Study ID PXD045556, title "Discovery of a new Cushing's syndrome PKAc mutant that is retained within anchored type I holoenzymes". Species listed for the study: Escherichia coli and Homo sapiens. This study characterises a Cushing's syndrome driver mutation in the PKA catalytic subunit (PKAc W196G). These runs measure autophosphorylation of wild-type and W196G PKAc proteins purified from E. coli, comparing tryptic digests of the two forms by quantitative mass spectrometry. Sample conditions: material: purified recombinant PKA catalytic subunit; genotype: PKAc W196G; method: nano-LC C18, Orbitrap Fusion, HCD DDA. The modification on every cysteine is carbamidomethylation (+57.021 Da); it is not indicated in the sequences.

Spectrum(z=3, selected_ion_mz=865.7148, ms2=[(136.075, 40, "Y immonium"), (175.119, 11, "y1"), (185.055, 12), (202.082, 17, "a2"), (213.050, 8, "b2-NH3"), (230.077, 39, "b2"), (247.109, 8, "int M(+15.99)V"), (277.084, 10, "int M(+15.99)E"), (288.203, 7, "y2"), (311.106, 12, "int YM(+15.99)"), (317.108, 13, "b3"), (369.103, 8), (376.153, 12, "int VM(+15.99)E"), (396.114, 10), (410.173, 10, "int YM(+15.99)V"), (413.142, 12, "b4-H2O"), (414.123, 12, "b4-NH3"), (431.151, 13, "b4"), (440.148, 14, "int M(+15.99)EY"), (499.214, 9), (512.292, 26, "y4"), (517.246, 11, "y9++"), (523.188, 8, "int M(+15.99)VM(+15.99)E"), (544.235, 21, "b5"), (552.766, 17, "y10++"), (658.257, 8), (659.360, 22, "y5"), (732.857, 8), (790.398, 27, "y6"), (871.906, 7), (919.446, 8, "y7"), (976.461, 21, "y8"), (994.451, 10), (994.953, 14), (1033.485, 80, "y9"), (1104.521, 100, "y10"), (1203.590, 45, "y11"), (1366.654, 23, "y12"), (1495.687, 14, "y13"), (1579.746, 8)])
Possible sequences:
1) DNSNLYM(+15.99)VM(+15.99)EYVAGGEMFSHLR	confident
Calculated mass: 2594.1240 Da
Precursor error: -0.5 ppm
Bond coverage: 16 of 21
Residues the ladder does not order: D1-N2, Y6-M9, S19-H20